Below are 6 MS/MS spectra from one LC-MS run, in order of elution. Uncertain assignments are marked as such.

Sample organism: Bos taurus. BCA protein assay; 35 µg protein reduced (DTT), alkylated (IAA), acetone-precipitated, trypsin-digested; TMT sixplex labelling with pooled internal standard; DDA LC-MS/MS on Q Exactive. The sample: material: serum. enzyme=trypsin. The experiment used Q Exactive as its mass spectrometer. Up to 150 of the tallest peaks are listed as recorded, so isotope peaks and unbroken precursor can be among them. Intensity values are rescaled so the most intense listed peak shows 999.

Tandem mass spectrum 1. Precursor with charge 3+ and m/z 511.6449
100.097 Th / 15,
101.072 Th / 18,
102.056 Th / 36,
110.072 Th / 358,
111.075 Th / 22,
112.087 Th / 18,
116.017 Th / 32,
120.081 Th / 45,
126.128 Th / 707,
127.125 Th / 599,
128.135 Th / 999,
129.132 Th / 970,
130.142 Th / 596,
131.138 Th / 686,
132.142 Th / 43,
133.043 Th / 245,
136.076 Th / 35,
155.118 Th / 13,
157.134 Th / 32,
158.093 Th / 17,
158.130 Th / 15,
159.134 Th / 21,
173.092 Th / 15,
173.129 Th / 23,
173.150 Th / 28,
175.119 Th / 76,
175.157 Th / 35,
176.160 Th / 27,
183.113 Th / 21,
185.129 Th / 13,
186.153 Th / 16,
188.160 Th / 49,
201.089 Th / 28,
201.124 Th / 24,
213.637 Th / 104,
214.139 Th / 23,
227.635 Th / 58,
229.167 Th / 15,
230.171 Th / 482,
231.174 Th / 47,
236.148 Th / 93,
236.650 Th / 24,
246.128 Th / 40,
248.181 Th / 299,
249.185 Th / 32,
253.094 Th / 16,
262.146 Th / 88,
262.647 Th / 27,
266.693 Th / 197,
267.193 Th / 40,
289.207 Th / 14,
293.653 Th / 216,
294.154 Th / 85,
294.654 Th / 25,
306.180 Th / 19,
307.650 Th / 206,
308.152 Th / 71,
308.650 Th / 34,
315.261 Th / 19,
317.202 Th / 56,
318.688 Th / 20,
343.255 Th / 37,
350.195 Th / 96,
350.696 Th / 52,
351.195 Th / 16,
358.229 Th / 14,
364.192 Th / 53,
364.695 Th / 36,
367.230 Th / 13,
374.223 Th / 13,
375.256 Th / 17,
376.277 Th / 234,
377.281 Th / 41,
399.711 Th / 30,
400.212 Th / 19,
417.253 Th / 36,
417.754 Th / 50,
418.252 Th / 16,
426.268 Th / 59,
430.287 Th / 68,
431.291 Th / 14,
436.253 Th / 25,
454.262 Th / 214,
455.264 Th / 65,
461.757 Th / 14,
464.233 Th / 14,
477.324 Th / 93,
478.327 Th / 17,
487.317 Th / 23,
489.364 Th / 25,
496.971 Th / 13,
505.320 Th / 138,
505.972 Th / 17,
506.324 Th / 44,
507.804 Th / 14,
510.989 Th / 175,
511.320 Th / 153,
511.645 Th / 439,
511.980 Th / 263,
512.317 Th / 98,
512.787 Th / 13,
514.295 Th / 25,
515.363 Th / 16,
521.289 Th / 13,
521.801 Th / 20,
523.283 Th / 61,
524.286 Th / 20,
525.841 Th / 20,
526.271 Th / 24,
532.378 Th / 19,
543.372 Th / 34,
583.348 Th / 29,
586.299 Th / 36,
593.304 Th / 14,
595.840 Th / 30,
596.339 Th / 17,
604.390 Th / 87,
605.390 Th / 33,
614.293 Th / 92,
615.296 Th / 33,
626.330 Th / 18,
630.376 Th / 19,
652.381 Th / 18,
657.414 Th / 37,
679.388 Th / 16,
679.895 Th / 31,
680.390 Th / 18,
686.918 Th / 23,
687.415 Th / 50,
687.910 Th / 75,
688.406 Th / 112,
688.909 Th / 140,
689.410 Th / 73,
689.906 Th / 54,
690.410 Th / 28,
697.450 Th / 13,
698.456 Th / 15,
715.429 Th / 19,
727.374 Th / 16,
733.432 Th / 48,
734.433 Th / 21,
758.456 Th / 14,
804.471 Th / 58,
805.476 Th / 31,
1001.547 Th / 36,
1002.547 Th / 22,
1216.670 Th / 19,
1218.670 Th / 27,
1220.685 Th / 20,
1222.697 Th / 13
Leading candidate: [TMT6plex]-LSINTQN[Deamidated]K[TMT6plex]R, 65%
Ions assigned: immonium Q at 101.072 | immonium R-NH3 at 112.087 | tag reporter at 126.128 | tag reporter at 127.125 | tag reporter at 128.135 | tag reporter at 129.132 | tag reporter at 130.142 | tag reporter at 131.138 | tag reporter isotope at 132.142 | y1-NH3 at 158.093 | y1 at 175.119 | intact tag at 230.171 | intact tag isotope at 231.174 | y2 2+ at 266.693 | y2 2+ isotope at 267.193 | a1 at 315.261 | b1 at 343.255 | b2 at 430.287 | b2 isotope at 431.291 | precursor-NH3 3+ at 505.972 | precursor 3+ at 511.645 | precursor 3+ isotope at 511.980 | precursor 3+ 2nd isotope at 512.317 | y2 at 532.378 | b3 at 543.372 | y8 2+ at 595.840 | y8 2+ isotope at 596.339 | y3-NH3 at 630.376 | b4 at 657.414 | b5 at 758.456 | b7 at 1001.547 | b7 isotope at 1002.547

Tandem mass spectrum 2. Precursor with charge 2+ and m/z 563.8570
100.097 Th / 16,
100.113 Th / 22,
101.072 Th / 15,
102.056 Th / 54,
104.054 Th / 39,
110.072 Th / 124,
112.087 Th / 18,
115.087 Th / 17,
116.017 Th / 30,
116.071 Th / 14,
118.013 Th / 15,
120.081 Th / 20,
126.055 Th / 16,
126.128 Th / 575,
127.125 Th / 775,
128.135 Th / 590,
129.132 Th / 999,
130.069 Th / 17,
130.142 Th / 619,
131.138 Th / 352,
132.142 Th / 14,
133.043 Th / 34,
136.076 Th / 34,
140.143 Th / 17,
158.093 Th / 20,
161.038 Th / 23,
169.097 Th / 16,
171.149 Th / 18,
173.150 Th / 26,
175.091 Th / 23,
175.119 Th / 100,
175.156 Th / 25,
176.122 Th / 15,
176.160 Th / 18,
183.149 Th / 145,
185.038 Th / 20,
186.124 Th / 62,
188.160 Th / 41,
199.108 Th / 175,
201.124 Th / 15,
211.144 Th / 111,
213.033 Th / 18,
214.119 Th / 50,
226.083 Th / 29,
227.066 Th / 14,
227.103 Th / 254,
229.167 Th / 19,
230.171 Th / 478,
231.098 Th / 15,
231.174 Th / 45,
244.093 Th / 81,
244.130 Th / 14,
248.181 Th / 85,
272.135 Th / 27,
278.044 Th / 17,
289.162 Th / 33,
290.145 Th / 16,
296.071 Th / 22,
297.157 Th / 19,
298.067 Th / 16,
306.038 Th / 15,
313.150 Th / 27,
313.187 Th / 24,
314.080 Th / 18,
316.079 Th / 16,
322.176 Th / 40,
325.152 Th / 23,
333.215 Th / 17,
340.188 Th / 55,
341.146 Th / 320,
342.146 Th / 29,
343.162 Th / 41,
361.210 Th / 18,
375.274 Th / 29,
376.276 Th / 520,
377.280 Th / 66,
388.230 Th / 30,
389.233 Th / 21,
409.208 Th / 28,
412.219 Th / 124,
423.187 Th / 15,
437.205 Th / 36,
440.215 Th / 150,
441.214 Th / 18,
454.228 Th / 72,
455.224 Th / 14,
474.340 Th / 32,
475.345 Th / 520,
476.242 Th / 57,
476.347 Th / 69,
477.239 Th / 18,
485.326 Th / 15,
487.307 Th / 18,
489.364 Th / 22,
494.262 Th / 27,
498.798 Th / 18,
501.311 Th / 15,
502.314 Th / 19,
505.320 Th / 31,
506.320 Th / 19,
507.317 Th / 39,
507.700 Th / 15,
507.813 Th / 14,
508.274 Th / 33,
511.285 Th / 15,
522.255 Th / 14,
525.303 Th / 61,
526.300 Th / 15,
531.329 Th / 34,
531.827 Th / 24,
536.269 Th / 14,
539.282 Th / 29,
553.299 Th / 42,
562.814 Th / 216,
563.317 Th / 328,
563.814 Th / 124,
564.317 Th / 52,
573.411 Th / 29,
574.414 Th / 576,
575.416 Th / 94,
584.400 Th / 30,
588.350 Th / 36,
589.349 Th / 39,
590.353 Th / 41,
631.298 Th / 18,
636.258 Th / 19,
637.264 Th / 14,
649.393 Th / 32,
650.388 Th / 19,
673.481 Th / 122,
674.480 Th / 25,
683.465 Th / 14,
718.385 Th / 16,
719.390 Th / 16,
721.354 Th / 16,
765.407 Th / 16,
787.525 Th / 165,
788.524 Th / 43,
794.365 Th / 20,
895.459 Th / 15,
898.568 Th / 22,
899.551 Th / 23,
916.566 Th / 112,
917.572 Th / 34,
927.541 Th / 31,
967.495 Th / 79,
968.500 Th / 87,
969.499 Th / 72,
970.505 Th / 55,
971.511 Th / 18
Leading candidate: LPENVVVK[TMT6plex], 99%
Ions assigned: immonium E at 102.056 | tag reporter at 126.128 | tag reporter at 127.125 | tag reporter at 128.135 | tag reporter at 129.132 | tag reporter at 130.142 | tag reporter at 131.138 | tag reporter isotope at 132.142 | a2 at 183.149 | b2 at 211.144 | intact tag at 230.171 | intact tag isotope at 231.174 | internal NVV at 313.187 | b3-H2O at 322.176 | internal ENV-H2O at 325.152 | b3 at 340.188 | internal PEN at 341.146 | internal ENV at 343.162 | y1 at 376.276 | y1 isotope at 377.280 | b4-NH3 at 437.205 | internal PENV at 440.215 | internal PENV isotope at 441.214 | b4 at 454.228 | y2 at 475.345 | y2 isotope at 476.347 | y7-NH3 2+ at 498.798 | y7 2+ at 507.317 | a5 at 525.303 | b5-NH3 at 536.269 | internal PENVV at 539.282 | b5 at 553.299 | y3 at 574.414 | y3 isotope at 575.416 | y4 at 673.481 | y4 isotope at 674.480 | y5 at 787.525 | y5 isotope at 788.524 | y6 at 916.566 | y6 isotope at 917.572

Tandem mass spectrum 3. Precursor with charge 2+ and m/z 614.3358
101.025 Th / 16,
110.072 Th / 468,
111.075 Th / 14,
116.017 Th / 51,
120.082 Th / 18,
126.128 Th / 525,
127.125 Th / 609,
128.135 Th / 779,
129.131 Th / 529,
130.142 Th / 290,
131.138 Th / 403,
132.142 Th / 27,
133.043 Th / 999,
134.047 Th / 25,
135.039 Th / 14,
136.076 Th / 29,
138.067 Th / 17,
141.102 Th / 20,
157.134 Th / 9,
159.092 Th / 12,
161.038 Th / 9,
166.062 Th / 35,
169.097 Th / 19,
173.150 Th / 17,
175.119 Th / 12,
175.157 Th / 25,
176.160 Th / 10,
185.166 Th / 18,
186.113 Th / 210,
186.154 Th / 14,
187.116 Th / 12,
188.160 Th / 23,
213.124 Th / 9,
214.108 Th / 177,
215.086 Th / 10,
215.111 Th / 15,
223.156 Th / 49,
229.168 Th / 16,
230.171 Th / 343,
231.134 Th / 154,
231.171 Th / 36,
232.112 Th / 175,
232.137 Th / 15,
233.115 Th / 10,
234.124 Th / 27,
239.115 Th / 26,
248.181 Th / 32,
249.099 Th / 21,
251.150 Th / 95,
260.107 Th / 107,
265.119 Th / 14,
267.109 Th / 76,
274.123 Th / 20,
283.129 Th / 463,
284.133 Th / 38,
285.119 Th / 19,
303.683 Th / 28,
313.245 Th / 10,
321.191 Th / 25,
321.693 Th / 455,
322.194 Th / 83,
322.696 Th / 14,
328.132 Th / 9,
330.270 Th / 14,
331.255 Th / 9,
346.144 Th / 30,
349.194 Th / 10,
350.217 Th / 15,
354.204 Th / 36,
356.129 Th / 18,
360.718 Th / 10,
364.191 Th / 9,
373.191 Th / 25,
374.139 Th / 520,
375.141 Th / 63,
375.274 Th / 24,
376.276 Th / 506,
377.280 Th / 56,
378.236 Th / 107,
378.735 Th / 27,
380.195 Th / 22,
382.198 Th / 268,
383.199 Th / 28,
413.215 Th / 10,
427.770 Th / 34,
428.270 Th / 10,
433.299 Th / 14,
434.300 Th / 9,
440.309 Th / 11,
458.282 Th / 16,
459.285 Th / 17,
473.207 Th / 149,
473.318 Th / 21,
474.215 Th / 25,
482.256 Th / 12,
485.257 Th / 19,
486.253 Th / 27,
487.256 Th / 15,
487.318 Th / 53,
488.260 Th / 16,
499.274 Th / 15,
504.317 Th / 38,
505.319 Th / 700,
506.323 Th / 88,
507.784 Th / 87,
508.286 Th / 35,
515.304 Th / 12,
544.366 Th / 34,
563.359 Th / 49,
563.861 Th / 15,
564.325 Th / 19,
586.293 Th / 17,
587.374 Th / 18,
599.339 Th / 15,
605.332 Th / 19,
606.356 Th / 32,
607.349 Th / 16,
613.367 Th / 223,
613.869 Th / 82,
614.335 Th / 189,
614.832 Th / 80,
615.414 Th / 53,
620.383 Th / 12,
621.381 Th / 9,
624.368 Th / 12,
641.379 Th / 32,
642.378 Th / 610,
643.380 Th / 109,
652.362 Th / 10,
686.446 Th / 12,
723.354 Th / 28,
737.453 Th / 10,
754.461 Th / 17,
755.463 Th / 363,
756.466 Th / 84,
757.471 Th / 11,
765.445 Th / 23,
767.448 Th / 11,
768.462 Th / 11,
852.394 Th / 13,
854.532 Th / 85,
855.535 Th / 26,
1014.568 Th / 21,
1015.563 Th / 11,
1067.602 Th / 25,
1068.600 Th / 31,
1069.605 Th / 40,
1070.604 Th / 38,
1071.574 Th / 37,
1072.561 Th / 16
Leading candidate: none found

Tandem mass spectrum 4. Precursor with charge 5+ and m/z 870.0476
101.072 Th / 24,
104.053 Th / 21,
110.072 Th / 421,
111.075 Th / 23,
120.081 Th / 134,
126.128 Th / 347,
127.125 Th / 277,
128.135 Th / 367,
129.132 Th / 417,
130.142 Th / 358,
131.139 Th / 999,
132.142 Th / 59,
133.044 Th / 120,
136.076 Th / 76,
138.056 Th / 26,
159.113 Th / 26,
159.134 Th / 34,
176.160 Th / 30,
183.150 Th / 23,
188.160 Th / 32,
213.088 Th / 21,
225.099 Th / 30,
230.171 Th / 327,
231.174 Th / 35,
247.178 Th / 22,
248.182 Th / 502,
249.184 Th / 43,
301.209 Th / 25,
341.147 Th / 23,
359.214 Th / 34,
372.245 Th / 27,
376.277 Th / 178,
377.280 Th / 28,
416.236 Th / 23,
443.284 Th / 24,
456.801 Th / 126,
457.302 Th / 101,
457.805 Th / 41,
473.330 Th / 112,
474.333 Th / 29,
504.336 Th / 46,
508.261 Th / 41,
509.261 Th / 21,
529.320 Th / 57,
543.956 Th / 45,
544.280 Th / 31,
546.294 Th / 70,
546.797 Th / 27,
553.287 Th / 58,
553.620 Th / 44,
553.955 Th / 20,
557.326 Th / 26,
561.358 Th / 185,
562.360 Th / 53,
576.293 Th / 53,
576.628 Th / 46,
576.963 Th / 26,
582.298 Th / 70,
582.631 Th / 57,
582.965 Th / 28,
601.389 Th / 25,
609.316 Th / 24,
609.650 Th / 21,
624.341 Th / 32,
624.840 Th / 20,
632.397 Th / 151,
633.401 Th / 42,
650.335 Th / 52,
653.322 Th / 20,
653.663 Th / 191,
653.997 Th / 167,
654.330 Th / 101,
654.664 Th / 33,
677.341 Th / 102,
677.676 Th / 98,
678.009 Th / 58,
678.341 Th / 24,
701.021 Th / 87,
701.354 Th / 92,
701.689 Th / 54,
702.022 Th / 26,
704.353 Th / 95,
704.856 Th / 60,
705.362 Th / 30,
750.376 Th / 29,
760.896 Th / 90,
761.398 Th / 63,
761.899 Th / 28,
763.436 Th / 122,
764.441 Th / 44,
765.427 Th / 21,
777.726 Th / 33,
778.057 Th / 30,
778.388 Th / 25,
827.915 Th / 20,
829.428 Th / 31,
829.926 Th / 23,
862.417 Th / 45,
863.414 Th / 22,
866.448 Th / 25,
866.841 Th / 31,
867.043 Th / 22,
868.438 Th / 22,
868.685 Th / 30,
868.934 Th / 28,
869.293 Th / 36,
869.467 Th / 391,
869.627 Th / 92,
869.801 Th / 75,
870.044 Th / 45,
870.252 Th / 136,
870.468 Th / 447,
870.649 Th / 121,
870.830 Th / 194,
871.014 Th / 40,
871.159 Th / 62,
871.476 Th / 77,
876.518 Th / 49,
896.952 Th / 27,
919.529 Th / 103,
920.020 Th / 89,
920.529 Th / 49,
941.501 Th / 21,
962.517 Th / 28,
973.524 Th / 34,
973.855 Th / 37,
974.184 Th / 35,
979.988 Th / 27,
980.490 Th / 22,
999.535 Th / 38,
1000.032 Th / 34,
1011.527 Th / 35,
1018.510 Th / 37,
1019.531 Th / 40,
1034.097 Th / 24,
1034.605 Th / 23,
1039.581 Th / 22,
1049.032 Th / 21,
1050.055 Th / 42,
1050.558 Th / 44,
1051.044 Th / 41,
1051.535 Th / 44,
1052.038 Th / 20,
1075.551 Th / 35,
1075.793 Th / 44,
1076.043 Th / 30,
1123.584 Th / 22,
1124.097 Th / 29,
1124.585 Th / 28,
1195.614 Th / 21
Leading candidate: no confident match

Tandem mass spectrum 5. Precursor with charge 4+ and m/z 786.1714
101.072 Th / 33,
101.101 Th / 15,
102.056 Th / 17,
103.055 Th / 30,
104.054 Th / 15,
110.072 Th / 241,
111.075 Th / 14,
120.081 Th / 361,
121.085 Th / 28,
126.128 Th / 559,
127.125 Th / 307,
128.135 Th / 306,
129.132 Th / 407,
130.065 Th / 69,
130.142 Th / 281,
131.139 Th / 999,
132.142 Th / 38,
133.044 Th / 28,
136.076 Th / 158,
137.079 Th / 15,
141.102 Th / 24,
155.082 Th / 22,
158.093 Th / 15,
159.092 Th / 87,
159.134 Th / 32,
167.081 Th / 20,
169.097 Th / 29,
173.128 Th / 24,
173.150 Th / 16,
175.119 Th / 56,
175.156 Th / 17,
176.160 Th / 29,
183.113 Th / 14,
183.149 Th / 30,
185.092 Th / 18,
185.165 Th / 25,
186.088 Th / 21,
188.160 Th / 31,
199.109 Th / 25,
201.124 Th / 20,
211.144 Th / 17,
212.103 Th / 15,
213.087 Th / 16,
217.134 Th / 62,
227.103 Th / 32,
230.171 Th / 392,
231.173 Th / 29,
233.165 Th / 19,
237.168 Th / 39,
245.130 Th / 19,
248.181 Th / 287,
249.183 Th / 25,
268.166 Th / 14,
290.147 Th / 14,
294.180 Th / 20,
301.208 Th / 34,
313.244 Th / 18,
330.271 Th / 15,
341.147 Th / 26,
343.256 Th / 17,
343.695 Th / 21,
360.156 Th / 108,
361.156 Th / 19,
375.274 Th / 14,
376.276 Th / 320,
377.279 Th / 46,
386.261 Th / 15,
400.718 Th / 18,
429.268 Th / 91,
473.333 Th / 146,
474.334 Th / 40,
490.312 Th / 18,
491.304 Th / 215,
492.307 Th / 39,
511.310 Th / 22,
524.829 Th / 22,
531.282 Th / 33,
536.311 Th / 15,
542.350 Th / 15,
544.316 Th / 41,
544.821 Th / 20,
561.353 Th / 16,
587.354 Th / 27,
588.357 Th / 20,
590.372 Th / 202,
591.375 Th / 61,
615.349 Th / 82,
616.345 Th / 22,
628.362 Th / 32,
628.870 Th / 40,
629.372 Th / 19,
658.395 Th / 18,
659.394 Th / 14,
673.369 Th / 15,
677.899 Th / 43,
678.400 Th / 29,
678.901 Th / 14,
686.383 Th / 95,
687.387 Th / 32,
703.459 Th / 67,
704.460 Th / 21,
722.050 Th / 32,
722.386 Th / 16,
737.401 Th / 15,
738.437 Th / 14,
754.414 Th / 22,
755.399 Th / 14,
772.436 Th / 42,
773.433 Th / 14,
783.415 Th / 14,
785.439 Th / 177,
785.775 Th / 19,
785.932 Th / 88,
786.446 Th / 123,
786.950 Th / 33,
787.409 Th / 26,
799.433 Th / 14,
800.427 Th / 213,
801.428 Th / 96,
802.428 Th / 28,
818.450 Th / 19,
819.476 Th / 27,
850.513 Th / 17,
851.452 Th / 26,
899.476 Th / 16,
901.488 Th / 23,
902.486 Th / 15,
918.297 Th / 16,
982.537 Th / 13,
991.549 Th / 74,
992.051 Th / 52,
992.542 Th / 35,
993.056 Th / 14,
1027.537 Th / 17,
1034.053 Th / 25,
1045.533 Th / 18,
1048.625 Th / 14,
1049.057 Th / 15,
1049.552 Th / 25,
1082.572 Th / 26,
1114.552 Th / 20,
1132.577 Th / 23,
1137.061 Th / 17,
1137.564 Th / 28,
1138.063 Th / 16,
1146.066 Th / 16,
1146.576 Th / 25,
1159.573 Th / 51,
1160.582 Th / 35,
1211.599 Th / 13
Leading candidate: [TMT6plex]-AQWANPFDPSK[TMT6plex]TEEGSSFLVDK[TMT6plex] via the M+1 peak, 99%
Ions assigned: immonium Q at 101.072 | immonium E at 102.056 | immonium F at 120.081 | immonium F isotope at 121.085 | tag reporter at 126.128 | tag reporter at 127.125 | tag reporter at 128.135 | tag reporter at 129.132 | tag reporter at 130.142 | tag reporter at 131.139 | tag reporter isotope at 132.142 | internal AN-CO at 158.093 | immonium W at 159.092 | internal PS-H2O at 167.081 | internal PS at 185.092 | internal AN at 186.088 | internal NP at 212.103 | internal DP at 213.087 | internal PF-CO at 217.134 | intact tag at 230.171 | intact tag isotope at 231.173 | internal PF at 245.130 | b1 at 301.208 | internal PFD at 360.156 | internal PFD isotope at 361.156 | y1 at 376.276 | y1 isotope at 377.279 | b2 at 429.268 | y2 at 491.304 | y2 isotope at 492.307 | internal PSK[TMT6plex] at 542.350 | a3 at 587.354 | internal K[TMT6plex]TE at 588.357 | y3 at 590.372 | y3 isotope at 591.375 | b3 at 615.349 | b4 at 686.383 | b4 isotope at 687.387 | y4 at 703.459 | y4 isotope at 704.460 | a5 at 772.436 | a5 isotope at 773.433 | b5 at 800.427 | b5 isotope at 801.428 | b5 2nd isotope at 802.428 | b12 2+ at 901.488 | y14-H2O 2+ at 982.537 | y14 2+ at 991.549 | y14 2+ isotope at 992.051 | y15 2+ at 1049.057 | y15 2+ isotope at 1049.552 | b17-H2O 2+ at 1137.061 | b17-NH3 2+ at 1137.564 | b17-NH3 2+ isotope at 1138.063 | b17 2+ at 1146.066 | b17 2+ isotope at 1146.576 | b8 at 1159.573 | b8 isotope at 1160.582

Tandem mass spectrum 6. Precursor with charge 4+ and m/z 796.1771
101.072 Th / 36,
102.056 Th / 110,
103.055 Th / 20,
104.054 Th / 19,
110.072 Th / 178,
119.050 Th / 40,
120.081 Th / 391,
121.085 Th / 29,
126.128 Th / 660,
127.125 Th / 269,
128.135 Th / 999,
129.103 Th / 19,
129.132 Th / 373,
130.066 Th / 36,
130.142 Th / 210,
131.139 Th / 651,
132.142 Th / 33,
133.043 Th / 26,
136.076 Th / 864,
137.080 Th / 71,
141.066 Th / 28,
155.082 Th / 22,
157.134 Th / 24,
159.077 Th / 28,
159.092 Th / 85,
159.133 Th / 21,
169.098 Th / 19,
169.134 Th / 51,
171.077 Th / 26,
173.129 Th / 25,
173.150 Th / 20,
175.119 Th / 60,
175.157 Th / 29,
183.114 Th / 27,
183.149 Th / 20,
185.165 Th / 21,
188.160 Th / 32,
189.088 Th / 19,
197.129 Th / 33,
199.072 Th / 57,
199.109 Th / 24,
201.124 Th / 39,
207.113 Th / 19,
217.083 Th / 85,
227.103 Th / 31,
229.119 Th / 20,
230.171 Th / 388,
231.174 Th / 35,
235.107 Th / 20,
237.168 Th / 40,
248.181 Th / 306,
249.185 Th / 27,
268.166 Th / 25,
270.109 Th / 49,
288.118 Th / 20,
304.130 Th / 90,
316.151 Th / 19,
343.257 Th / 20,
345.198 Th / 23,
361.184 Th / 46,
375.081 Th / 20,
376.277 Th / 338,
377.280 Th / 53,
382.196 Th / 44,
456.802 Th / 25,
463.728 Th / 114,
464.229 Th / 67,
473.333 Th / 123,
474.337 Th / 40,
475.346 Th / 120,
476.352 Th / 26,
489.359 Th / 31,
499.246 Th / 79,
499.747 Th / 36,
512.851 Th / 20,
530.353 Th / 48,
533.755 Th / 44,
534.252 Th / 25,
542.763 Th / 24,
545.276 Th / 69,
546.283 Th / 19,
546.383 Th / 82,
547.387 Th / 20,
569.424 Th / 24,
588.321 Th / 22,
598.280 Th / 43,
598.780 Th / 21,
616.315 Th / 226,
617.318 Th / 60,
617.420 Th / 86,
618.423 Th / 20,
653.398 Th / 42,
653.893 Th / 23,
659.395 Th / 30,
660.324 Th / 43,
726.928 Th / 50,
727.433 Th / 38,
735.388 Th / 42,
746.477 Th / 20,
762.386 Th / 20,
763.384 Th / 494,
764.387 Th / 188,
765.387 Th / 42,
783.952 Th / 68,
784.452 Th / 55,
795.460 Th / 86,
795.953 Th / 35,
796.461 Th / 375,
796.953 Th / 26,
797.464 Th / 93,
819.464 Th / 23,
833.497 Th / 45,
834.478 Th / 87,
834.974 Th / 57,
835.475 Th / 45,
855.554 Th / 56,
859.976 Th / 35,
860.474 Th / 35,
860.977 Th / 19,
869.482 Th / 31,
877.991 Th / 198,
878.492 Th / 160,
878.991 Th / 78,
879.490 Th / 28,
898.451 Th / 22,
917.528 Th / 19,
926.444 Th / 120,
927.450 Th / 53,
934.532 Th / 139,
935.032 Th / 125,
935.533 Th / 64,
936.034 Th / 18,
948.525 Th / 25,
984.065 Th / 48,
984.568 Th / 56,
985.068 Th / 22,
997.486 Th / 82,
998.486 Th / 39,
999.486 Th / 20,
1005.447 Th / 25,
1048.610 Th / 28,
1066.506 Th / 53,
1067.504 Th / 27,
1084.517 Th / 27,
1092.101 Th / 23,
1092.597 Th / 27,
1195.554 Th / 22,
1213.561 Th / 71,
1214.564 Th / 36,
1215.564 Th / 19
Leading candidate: [TMT6plex]-DAEAFYASEVLSTNFK[TMT6plex]DSEAAVK[TMT6plex] via the M+2 peak, 99%
Ions assigned: immonium E at 102.056 | immonium F at 120.081 | immonium F isotope at 121.085 | tag reporter at 126.128 | tag reporter at 127.125 | tag reporter at 128.135 | tag reporter at 129.132 | tag reporter at 130.142 | tag reporter at 131.139 | tag reporter isotope at 132.142 | immonium Y at 136.076 | immonium Y isotope at 137.080 | internal AS-H2O at 141.066 | internal AS at 159.077 | internal ST-H2O at 171.077 | internal LS-CO at 173.129 | internal LS-H2O at 183.114 | internal ST at 189.088 | internal SE-H2O at 199.072 | internal LS at 201.124 | internal YA-CO at 207.113 | internal SE at 217.083 | internal EV at 229.119 | intact tag at 230.171 | intact tag isotope at 231.174 | internal YA at 235.107 | internal ASE-H2O at 270.109 | internal ASE at 288.118 | internal SEV at 316.151 | b1 at 345.198 | y1 at 376.277 | y1 isotope at 377.280 | y2 at 475.346 | y2 isotope at 476.352 | b3 at 545.276 | b3 isotope at 546.283 | y3 at 546.383 | y3 isotope at 547.387 | a4 at 588.321 | b4 at 616.315 | b4 isotope at 617.318 | y4 at 617.420 | y4 isotope at 618.423 | y8 2+ at 653.398 | y8 2+ isotope at 653.893 | y9 2+ at 726.928 | y9 2+ isotope at 727.433 | a5 at 735.388 | b5 at 763.384 | b5 isotope at 764.387 | b5 2nd isotope at 765.387 | y10 2+ at 783.952 | y10 2+ isotope at 784.452 | y6 at 833.497 | y11 2+ at 834.478 | y11 2+ isotope at 834.974 | y11 2+ 2nd isotope at 835.475 | y12-NH3 2+ at 869.482 | y12 2+ at 877.991 | y12 2+ isotope at 878.492 | y12 2+ 2nd isotope at 878.991 | y12 2+ 3rd isotope at 879.490 | a6 at 898.451 | b6 at 926.444 | b6 isotope at 927.450 | y13 2+ at 934.532 | y13 2+ isotope at 935.032 | y13 2+ 2nd isotope at 935.533 | y13 2+ 3rd isotope at 936.034 | y7 at 948.525 | y14 2+ at 984.065 | y14 2+ isotope at 984.568 | y14 2+ 2nd isotope at 985.068 | b7 at 997.486 | b7 isotope at 998.486 | b7 2nd isotope at 999.486 | b8-H2O at 1066.506 | b8-H2O isotope at 1067.504 | b8 at 1084.517 | y16 2+ at 1092.101 | y16 2+ isotope at 1092.597 | b9-H2O at 1195.554 | b9 at 1213.561 | b9 isotope at 1214.564 | b9 2nd isotope at 1215.564